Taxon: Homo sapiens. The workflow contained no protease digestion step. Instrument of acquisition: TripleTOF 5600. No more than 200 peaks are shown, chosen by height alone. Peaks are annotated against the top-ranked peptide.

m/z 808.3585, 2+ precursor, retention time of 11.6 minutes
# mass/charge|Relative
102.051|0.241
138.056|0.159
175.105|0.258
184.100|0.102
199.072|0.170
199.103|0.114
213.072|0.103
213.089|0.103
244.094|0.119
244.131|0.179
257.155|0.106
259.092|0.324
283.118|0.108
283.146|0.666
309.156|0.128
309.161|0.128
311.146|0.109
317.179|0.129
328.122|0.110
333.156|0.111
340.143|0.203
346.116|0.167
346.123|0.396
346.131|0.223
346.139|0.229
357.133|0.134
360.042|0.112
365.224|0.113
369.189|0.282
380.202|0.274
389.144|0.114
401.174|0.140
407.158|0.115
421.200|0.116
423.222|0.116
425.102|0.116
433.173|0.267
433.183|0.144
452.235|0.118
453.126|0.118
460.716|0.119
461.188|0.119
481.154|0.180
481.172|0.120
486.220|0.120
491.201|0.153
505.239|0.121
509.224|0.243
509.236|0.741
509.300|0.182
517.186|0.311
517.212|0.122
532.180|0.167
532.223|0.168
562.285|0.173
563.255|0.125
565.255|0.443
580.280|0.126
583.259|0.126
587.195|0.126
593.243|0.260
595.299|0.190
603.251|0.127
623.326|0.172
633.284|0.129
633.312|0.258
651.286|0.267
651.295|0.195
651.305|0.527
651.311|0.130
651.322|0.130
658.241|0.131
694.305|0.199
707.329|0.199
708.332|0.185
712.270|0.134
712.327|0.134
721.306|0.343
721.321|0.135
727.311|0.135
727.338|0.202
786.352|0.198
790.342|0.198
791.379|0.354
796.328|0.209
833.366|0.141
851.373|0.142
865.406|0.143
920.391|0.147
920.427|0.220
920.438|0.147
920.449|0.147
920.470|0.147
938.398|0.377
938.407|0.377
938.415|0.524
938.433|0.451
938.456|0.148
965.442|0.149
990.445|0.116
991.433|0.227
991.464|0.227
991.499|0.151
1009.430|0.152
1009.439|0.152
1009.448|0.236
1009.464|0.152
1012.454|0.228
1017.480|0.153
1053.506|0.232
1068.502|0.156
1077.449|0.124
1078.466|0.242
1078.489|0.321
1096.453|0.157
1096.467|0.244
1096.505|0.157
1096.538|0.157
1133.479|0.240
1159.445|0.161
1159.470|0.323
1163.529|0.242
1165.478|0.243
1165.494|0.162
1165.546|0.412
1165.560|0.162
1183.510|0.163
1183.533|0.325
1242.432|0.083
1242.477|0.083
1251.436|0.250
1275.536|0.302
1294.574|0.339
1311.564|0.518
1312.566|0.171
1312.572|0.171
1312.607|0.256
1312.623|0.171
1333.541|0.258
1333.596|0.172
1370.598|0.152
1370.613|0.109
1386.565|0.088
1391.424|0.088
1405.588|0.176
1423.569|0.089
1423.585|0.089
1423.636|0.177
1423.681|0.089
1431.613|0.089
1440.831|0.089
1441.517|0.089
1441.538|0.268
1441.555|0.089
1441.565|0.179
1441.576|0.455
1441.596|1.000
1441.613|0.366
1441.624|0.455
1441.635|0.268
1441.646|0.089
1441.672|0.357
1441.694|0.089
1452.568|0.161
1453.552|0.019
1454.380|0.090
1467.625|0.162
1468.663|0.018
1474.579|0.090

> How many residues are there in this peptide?
18 amino acid residues.

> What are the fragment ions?
175.105	y2+
433.183	y4+
965.442	y10+
1333.596	y14+
283.146	b4+
380.202	b5+
509.236	b6+
580.280	b7+
651.305	b8+
938.415	b11+
1009.464	b12+
1096.505	b13+
1183.533	b14+
1312.607	b15+
1441.613	b16+
1386.565	y15-H2O+
562.285	b7-H2O+
633.312	b8-H2O+
791.379	b10-H2O+
920.427	b11-H2O+
991.433	b12-H2O+
1078.489	b13-H2O+
1165.494	b14-H2O+
1294.574	b15-H2O+
1423.636	b16-H2O+
623.326	a8+
1068.502	a13+
328.122	int. SEE-H2O
346.123	int. SEE

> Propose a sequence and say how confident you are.
#1 GPGAPEAAGTEASSEEVG: 0.99